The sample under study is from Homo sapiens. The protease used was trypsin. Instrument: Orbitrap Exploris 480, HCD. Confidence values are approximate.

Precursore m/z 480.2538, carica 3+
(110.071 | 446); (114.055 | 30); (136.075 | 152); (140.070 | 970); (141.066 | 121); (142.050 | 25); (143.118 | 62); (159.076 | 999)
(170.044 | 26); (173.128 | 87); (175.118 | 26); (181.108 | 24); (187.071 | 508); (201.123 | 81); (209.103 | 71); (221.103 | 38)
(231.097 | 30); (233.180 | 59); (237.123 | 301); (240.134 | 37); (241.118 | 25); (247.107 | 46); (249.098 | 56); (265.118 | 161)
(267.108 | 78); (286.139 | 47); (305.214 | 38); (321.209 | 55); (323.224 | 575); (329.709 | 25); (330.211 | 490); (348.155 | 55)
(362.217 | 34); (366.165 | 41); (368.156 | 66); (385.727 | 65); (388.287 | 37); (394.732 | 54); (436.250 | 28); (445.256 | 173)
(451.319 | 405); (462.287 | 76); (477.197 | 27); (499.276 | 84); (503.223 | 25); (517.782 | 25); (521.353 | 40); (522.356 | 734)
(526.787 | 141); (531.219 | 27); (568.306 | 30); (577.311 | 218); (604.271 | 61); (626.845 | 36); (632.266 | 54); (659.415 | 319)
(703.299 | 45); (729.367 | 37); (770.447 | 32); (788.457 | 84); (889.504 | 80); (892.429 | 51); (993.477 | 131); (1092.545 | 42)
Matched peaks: Imm-H (110.07) | Imm-Y (136.08) | a2 (159.08) | internal VT-CO (173.13) | internal HA-CO (181.11) | b2 (187.07) | internal VT (201.12) | internal HA (209.10) | internal TE (231.10) | internal TY-CO (237.12) | internal TY-H2O (247.11) | internal EH-H2O (249.10) | internal TY (265.12) | internal EH (267.11) | b3 (286.14) | tag ion (305.21) | y3 2+ (330.21) | internal TYT-H2O (348.16) | internal TYT (366.17) | internal TEH (368.16) | y4-H2O 2+ (385.73) | y4 2+ (394.73) | y5-H2O 2+ (436.25) | y5 2+ (445.26) | y1 (451.32) | y6-H2O 2+ (517.78) | y2 (522.36) | y6 2+ (526.79) | internal YTEH (531.22) | y7-H2O 2+ (568.31) | y7 2+ (577.31) | y8 2+ (626.85) | y3 (659.42) | y4-H2O (770.45) | y4 (788.46) | y5 (889.50)
Proposed sequence: DAVTYTEHAK[+304.2071] (prob. 99%)
Explained intensity: 69%
Protein: Histone H4 (H4C1, P62805)
Location: 69-78
Observed mass: 1437.740 Da